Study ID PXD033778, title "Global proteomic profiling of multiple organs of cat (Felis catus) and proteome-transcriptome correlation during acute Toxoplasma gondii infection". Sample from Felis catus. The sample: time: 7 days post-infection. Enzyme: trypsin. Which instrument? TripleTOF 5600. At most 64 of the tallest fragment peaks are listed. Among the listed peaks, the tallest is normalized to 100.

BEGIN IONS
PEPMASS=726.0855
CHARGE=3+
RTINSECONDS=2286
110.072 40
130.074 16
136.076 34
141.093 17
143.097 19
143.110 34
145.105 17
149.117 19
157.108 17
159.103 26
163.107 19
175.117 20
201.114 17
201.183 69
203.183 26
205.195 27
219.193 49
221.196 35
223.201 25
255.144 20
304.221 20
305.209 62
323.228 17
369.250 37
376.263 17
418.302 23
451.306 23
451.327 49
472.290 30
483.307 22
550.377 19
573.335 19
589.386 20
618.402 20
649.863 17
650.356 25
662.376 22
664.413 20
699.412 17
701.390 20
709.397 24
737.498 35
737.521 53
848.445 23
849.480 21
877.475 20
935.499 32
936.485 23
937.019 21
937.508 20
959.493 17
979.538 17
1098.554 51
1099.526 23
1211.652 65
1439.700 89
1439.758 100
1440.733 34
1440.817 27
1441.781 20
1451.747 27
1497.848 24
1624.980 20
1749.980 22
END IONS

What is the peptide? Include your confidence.
[iTRAQ8plex]-K[iTRAQ8plex]PMLYSFQTSLPR (confidence 99%)

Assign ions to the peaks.
y12+: 1439.76
y10+: 1211.65
b1+: 737.52
y9+: 1098.55
imm. Y: 136.08
y8+: 935.50
y4+: 472.29
b3++: 483.31
y1+: 175.12
y2-NH3+: 255.14
y6+: 701.39
y5+: 573.34
y1-H2O+: 157.11

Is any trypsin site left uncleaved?
Missed cleavages: none.

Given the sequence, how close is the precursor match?
The deviation from the calculated m/z of 726.0851 is +0.5 ppm.